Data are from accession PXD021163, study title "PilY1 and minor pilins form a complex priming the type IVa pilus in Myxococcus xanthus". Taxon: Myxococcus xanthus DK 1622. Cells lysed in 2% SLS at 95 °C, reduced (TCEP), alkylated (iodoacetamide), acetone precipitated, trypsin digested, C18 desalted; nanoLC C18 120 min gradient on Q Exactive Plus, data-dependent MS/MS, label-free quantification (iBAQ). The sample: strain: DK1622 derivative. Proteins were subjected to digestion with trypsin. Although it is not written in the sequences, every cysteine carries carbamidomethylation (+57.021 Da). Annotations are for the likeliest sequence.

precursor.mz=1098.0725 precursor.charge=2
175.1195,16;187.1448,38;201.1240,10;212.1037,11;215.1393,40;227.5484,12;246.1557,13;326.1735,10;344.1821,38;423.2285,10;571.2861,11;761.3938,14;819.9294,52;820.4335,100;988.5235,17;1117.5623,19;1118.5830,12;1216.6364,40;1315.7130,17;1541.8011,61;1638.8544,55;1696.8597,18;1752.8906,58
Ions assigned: 175.1195 = y1; 246.1557 = y2; 761.3938 = y6; 988.5235 = y8; 1117.5623 = y9; 1216.6364 = y10; 1315.7130 = y11; 1541.8011 = y13; 1638.8544 = y14; 819.9294 = y14 2+; 1752.8906 = y16; 215.1393 = b2; 344.1821 = b3; 326.1735 = b3-H2O; 187.1448 = a2; 212.1037 = internal GGP; 820.4335 = y14 2+ iso1
Top hit: TLEVGGPPEVVENLCELLAR (high, 99%)
Modified residues: only the fixed ones; Elemental formula: C95H159N25O32S; Calculated mass: 2194.1304 Da; Error: +0.0 ppm; Share of listed intensity explained: 89%; Bonds covered: 12 of 19; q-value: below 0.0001; From protein: Uncharacterized protein (MXAN_4340, Q1D4B0); Order not fixed by the main ion series: T1-L2, P8-E9, N13-L14, C15-L18